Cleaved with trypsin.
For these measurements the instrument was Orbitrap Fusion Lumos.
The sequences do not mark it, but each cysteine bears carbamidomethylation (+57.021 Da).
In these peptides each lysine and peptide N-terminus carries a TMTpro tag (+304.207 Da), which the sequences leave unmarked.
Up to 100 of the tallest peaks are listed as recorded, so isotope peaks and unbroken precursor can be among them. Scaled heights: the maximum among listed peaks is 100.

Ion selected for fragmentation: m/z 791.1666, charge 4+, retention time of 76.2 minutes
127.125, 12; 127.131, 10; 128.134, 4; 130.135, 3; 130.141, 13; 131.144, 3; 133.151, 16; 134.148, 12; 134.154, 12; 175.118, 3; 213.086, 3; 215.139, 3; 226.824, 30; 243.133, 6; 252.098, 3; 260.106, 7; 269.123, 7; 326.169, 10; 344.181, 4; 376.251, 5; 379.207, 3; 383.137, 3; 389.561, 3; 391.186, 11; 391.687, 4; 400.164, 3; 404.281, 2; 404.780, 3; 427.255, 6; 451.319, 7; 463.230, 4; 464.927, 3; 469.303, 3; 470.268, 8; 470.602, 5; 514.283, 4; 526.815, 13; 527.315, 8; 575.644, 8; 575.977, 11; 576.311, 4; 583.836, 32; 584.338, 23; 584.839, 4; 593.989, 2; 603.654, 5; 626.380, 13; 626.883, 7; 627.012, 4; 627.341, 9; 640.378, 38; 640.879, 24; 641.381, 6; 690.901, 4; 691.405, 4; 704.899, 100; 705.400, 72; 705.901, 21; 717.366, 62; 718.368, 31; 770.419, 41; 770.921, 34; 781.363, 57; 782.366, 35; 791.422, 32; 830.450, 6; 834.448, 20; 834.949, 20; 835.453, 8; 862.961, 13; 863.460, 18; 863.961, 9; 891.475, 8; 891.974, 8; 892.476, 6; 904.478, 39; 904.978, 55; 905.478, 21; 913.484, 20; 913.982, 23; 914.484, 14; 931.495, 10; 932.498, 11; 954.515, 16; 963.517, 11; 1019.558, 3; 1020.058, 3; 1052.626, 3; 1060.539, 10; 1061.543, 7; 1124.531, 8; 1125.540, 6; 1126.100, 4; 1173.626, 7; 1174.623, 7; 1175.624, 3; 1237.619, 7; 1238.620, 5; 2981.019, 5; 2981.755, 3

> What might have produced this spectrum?
AKEDNIEMQGTVLETLPNTM[+15.9949]FR (99%)

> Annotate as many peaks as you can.
127.125,reporter
127.131,reporter
128.134,reporter
130.135,reporter
130.141,reporter
131.144,reporter
133.151,reporter
134.148,reporter
134.154,reporter
175.118,y1
215.139,internal TL
243.133,internal IE
260.106,internal MQ
326.169,internal LET-H2O
344.181,internal LET
376.251,b1
391.186,y6 2+
391.687,y6 2+ 13C
404.780,b2 2+
469.303,b3 2+
526.815,b4 2+
527.315,b4 2+ 13C
583.836,b5 2+
584.338,b5 2+ 13C
584.839,b5 2+ 13C2
640.378,b6 2+
640.879,b6 2+ 13C
641.381,b6 2+ 13C2
704.899,b7 2+
705.400,b7 2+ 13C
705.901,b7 2+ 13C2
717.366,y6-CH4SO
718.368,y6-CH4SO 13C
770.419,b8 2+
770.921,b8 2+ 13C
781.363,y6
782.366,y6 13C
791.422,internal KEDN
830.450,y7-CH4SO
834.448,b9 2+
834.949,b9 2+ 13C
835.453,b9 2+ 13C2
862.961,b10 2+
863.460,b10 2+ 13C
863.961,b10 2+ 13C2
904.478,b11-H2O 2+
904.978,b11-NH3 2+
905.478,b11-NH3 2+ 13C
913.484,b11 2+
913.982,b11 2+ 13C
914.484,b11 2+ 13C2
931.495,y8-CH4SO
932.498,y8-CH4SO 13C
1019.558,b13 2+
1020.058,b13 2+ 13C
1052.626,b4
1060.539,y9-CH4SO
1061.543,y9-CH4SO 13C
1124.531,y9
1125.540,y9 13C
1126.100,b15-NH3 2+
1173.626,y10-CH4SO
1174.623,y10-CH4SO 13C
1175.624,y10-CH4SO 13C2
1237.619,y10
1238.620,y10 13C

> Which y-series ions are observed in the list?
y1, y6, y9 and y10.